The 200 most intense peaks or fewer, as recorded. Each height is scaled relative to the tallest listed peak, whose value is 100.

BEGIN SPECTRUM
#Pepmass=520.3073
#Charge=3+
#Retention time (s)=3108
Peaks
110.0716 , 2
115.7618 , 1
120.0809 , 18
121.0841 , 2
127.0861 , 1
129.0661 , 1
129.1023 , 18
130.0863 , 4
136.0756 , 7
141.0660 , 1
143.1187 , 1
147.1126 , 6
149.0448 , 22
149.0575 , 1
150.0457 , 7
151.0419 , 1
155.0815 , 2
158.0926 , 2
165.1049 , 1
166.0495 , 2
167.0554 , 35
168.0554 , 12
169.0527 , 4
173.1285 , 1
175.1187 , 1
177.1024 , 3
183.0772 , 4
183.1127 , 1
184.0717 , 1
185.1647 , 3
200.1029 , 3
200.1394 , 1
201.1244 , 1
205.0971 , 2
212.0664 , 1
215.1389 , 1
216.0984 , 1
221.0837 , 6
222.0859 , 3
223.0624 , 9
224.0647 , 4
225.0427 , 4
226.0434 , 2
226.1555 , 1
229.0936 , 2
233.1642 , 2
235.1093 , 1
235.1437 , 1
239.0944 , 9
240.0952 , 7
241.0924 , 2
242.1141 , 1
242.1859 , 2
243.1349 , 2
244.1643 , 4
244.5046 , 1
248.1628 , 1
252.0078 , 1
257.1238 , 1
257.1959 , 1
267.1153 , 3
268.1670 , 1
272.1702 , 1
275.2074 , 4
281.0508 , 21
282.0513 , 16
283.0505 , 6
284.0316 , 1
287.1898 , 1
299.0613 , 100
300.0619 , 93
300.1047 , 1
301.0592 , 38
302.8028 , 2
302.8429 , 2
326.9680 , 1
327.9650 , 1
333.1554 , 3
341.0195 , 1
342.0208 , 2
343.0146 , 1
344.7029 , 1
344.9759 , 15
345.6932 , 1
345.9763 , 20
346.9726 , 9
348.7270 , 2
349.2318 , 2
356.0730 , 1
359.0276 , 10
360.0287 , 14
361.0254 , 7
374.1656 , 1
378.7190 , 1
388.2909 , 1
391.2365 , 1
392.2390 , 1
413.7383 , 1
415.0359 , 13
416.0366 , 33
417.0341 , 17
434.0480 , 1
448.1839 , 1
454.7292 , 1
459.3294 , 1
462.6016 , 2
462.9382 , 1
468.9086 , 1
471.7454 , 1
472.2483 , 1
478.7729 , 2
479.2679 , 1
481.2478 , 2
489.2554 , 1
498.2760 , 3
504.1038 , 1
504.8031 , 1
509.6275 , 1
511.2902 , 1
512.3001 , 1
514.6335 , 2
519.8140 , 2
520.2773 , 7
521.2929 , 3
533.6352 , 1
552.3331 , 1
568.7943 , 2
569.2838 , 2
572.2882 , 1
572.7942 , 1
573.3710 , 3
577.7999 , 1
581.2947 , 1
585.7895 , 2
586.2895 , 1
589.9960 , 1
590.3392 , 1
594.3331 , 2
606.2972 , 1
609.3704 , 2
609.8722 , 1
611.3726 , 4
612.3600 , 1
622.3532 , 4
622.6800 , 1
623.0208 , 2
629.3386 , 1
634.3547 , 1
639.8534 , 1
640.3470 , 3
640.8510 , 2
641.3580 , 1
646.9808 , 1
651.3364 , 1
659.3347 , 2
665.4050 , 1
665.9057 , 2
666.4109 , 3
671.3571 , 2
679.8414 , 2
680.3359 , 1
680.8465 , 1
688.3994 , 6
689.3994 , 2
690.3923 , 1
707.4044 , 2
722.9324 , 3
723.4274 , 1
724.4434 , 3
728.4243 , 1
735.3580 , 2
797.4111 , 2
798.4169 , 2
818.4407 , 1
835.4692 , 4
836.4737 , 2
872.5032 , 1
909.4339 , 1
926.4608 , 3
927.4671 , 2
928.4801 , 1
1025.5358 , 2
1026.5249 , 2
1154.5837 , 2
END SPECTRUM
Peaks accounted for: y1 at 147.1126, y2 at 275.2074, y3 at 388.2909, y4 at 459.3294, y5 at 573.3710, y5++ at 287.1898, y6 at 688.3994, y6++ at 344.7029, y7 at 835.4692, y10++ at 609.3704, y11++ at 665.9057, y12++ at 722.9324, b2 at 229.0936, b4 at 498.2760, b5 at 611.3726, b6 at 724.4434, y1-H2O at 129.1023, y1-NH3 at 130.0863, y2-H2O at 257.1959, y7-NH3 at 818.4407, b2-NH3 at 212.0664, b4-NH3 at 481.2478, b5-NH3 at 594.3331, b10-NH3 at 1154.5837, b10-NH3++ at 577.7999, parent-NH3+++ at 514.6335, imm(F) at 120.0809, imm(F) iso1 at 121.0841, y10++ iso1 at 609.8722, y11++ iso1 at 666.4109, y6 iso1 at 689.3994, y12++ iso1 at 723.4274, y7 iso1 at 836.4737
Putative peptide: NNLRILFDNAIKK
Confidence in the match: strong, 90%
Elemental formula: C70H119N21O19; Calculated monoisotopic mass: 1557.8991 Da; Precursor error: +0.6 ppm; Cleavages seen: 12 of 12; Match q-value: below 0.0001; From protein: Asparagine synthetase [glutamine-hydrolyzing] (Asns, Q61024); Position in protein: 233-245
Apparently also in the isolation window: AQGFQVEYKDFPK (3+, m/z 519.60): b2 at 200.1029, y2 at 244.1643, b3 at 257.1238, y3 at 391.2365, y5 at 634.3547, y7 at 926.4608, y8 at 1025.5358

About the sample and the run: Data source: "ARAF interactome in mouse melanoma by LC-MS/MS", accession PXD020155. The sample analysed here came from Mus musculus. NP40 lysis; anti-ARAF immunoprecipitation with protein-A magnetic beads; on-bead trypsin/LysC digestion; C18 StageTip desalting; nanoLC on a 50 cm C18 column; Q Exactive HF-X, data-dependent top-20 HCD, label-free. Conditions of this sample: strain: NRAS-mutated mouse melanoma cells; material: cultured melanoma cells; medium: HAM F-12 with 10% fetal bovine serum; extract: anti-ARAF immunoprecipitation, on-bead tryptic digest. The sample was digested using trypsin. The instrument in this experiment was Q Exactive HF-X; ions were fragmented by HCD.